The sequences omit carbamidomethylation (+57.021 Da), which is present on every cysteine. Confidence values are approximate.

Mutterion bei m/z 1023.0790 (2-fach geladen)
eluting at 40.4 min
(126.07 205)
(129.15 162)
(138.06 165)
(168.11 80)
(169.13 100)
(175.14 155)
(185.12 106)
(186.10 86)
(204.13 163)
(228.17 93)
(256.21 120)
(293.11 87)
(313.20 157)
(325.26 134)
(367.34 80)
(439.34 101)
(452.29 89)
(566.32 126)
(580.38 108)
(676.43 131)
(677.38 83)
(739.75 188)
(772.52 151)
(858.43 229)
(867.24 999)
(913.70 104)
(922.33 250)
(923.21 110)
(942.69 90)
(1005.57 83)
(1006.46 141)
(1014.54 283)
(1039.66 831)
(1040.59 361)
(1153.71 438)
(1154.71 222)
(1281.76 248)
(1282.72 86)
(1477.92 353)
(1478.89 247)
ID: LAQPGTPVKNPGLGLQAVER 0.99
Monoisotopic mass: 2044.1429 Da
Precursor error: +0.3 ppm
Share of listed intensity explained: 62%
Bond coverage: 9 of 19
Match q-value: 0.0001
Protein match: Uncharacterized protein (A0A913YK56)
Position in protein: 2388-2407
Measured neutral mass: 2044.143 Da
Order taken from the database: L1-A2, P4-T6, P7-V8, G12-L13, G14-E19
Peaks accounted for: 168.11 = b2-NH3, 175.14 = y1, 185.12 = b2, 313.20 = b3, 439.34 = a5, 739.75 = y14^2, 772.52 = y7, 867.24 = y17^2, 942.69 = y9, 1006.46 = b10, 1039.66 = y10, 1040.59 = y10 isotope, 1153.71 = y11, 1154.71 = y11 isotope, 1281.76 = y12, 1282.72 = y12 isotope, 1477.92 = y14, 1478.89 = y14 isotope

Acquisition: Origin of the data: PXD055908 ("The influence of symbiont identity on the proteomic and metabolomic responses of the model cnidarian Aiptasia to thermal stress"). Sample species: Exaiptasia diaphana. Recorded for this sample: material: host tissue fraction (symbionts removed). Digestion enzyme: trypsin. Note that the data were acquired on Orbitrap Fusion Lumos with HCD fragmentation. The fragment scans are low resolution (about ±0.5 m/z).